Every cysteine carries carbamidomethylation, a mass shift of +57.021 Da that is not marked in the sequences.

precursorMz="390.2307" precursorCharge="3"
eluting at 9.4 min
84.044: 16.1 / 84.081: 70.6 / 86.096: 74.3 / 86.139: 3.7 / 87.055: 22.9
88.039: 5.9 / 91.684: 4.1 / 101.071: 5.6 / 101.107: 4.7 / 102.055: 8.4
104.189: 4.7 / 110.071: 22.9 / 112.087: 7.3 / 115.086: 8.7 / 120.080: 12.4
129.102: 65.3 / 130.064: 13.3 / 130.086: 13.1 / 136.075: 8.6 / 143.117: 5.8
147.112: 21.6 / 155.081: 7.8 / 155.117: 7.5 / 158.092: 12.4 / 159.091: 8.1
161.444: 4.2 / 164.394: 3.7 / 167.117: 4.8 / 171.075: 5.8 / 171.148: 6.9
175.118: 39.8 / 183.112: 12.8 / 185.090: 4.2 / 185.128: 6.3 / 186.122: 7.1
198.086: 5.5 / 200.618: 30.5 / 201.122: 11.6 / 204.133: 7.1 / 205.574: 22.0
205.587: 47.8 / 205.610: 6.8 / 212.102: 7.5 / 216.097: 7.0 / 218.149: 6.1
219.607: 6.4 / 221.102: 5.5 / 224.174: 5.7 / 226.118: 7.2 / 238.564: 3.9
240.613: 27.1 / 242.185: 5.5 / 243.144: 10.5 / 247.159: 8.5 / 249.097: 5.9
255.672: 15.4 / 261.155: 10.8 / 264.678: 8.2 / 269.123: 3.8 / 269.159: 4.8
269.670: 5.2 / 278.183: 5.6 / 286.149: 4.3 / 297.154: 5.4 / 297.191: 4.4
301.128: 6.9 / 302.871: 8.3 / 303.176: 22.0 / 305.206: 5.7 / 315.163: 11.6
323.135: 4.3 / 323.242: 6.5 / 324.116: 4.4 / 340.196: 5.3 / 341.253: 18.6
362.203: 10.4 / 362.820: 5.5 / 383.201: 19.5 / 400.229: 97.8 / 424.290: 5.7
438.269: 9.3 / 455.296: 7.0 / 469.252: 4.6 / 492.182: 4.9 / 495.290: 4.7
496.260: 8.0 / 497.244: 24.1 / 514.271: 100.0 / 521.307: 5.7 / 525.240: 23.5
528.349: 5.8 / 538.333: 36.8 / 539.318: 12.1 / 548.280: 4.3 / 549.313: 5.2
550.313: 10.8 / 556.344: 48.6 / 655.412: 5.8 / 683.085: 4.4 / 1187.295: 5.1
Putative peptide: KLVNTVNPGAR
Confidence: 0.99
Intensity explained: 55%; Bonds covered: 8 of 10; From protein: Regulator of nonsense transcripts 1 (Upf1, Q9EPU0); Location: 924-934
Fragment matches:
| m/z | ion |
|---|---|
| 514.271 | y5 |
| 400.229 | y4 |
| 86.096 | immonium L/I |
| 84.081 | immonium K-NH3 |
| 556.344 | b5 |
| 175.118 | y1 |
| 538.333 | b5-H2O |
| 200.618 | y4^2 |
| 497.244 | y5-NH3 |
| 87.055 | immonium N |
| 303.176 | y3 |
| 383.201 | y4-NH3 |
| 341.253 | b3 |
| 183.112 | internal TV-H2O |
| 158.092 | y1-NH3 |
| 539.318 | b5-NH3 |
| 201.122 | internal TV |
| 315.163 | internal VNT |
| 438.269 | b4-NH3 |
| 155.081 | internal PG |
| 212.102 | internal NP |
| 112.087 | immonium R-NH3 |
| 226.118 | internal PGA |
| 216.097 | internal NT |
| 455.296 | b4 |
| 323.242 | b3-H2O |
| 655.412 | b6 |
| 528.349 | a5 |
| 224.174 | b2-H2O |
| 242.185 | b2 |
| 198.086 | internal NT-H2O |
| 297.154 | internal VNT-H2O |
| 269.670 | b5-H2O^2 |
| 101.107 | a1 |
| 286.149 | y3-NH3 |
| 269.123 | internal NPG |

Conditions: Source species: Mus musculus. The peptides result from digestion with trypsin. Tandem mass spectra were obtained on Q Exactive by means of HCD fragmentation.